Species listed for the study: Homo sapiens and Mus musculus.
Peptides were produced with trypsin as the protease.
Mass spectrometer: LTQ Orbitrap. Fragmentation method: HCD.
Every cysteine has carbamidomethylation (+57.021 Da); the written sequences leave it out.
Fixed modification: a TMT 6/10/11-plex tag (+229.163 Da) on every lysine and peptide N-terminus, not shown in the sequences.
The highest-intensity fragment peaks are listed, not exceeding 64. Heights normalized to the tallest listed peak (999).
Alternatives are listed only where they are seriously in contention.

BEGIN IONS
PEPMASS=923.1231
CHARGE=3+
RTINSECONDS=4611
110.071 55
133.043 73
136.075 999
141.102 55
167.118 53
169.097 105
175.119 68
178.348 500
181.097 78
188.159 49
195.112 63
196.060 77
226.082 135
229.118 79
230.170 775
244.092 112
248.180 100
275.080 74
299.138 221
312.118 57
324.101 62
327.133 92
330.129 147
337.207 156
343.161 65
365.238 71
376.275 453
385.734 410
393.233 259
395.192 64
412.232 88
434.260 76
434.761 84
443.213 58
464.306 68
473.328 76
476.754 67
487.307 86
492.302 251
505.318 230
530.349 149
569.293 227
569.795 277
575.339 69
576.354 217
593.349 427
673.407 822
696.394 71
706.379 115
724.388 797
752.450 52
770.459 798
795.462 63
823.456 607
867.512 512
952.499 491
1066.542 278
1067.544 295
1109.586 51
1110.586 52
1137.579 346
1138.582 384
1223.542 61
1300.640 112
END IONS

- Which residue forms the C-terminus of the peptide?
  The residue is lysine (K).

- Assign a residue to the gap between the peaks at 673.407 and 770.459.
  The gap equals 97.052 and corresponds to proline (P), which has a residue mass of 97.053.

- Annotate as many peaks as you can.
  m/z 376.28: y1
m/z 505.32: y2
m/z 576.35: y3
m/z 673.41: y4
m/z 337.21: y4^2+
m/z 770.46: y5
m/z 385.73: y5^2+
m/z 867.51: y6
m/z 434.26: y6^2+
m/z 393.23: b1
m/z 492.30: b2
m/z 593.35: b3
m/z 724.39: b4
m/z 823.46: b5
m/z 952.50: b6
m/z 1066.54: b7
m/z 1137.58: b8
m/z 1300.64: b9
m/z 487.31: y2-H2O
m/z 752.45: y5-H2O
m/z 575.34: b3-H2O
m/z 706.38: b4-H2O
m/z 365.24: a1
m/z 464.31: a2
m/z 696.39: a4
m/z 795.46: a5
m/z 1109.59: a8
m/z 141.10: int. PA-CO
m/z 167.12: int. PP-CO
m/z 169.10: int. PA
m/z 195.11: int. PP
m/z 226.08: int. EN-H2O
m/z 229.12: int. VE
m/z 244.09: int. EN
m/z 275.08: int. CN
m/z 299.14: int. YY-CO
m/z 324.10: int. YC
m/z 327.13: int. YY
m/z 343.16: int. VEN
m/z 395.19: int. PPAE
m/z 133.04: imm. C(cam)
m/z 136.08: imm. Y
m/z 230.17: tag ion
m/z 1067.54: b7 M+1
m/z 1110.59: a8 M+1
m/z 1138.58: b8 M+1

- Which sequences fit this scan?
  YVTMVENAYYYCNPPPAEK - very strong, 99%

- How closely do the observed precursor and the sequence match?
  Expected m/z 923.1219; deviation +1.3 ppm.

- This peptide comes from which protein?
  Regulator of nonsense transcripts 2 (UPF2, Q9HAU5, Homo sapiens), residues 744 to 762 (other genes whose proteins hold it: 1).

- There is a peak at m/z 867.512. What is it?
  The ion observed at m/z 867.512 is y6. It represents the last 6 residues (PPPAEK), charge 1+.